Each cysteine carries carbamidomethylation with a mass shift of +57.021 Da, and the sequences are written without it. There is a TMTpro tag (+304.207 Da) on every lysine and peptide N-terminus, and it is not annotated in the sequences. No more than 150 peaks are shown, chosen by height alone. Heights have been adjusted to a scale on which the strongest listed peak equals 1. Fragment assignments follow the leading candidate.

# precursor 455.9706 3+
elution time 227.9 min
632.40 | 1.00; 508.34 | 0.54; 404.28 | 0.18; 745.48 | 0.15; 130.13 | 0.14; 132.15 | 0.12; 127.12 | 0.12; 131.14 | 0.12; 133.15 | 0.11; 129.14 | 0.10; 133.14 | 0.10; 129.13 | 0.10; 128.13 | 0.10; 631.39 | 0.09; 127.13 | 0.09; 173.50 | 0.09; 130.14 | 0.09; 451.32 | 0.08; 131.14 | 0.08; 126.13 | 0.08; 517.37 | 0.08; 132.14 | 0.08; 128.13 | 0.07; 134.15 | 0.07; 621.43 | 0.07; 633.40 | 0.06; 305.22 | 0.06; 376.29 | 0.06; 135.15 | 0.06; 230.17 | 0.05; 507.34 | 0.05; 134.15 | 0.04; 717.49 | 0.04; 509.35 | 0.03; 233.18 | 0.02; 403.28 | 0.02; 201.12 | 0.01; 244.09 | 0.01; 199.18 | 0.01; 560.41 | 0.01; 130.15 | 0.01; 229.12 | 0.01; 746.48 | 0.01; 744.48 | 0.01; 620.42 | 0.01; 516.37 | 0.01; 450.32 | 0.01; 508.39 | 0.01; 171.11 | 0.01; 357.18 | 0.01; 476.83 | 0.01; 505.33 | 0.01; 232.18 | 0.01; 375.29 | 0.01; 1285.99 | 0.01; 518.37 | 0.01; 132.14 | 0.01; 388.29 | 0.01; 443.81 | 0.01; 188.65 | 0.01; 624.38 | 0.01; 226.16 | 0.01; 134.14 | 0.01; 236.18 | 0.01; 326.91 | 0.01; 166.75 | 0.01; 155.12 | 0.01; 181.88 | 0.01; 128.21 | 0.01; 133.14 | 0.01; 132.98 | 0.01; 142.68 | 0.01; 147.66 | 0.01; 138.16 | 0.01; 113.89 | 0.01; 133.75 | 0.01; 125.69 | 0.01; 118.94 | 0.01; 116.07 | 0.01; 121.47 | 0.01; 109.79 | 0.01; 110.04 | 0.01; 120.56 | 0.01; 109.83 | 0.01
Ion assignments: y1 +K at 451.32, y1(2+) at 226.16, y2 +G at 508.34, y3 +L at 621.43, b1 +V at 404.28, b2 +L at 517.37, b3 +D at 632.40, b4 +I at 745.48, y4-NH3 at 717.49, a1 at 376.29, internal-LG at 171.11, internal-LD-CO at 201.12, internal-LD at 229.12, whole tag at 305.22, reporter at 126.13, reporter at 127.12, reporter at 127.13, reporter at 128.13, reporter at 128.13, reporter at 129.13, reporter at 129.14, reporter at 130.13, reporter at 130.14, reporter at 130.15, reporter at 131.14, reporter at 131.14, reporter at 132.14, reporter at 132.14, reporter at 132.15, reporter at 133.14, reporter at 133.14, reporter at 133.15, reporter at 134.14, reporter at 134.15, reporter at 134.15, reporter at 135.15, y2 M+1 at 509.35, b2 M+1 at 518.37, b3 M+1 at 633.40, b4 M+1 at 746.48
Suggested sequence: VLDILGK, 99%
Formula: C51[13C]14H114N10[15N]4O16 | Theoretical neutral mass: 1364.8888 Da | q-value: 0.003 | Order not shown by the fragments: none

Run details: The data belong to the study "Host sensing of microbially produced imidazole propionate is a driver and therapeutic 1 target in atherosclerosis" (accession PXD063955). Sample organism: Mus musculus. The digestion used trypsin. Measured on Orbitrap Fusion (HCD).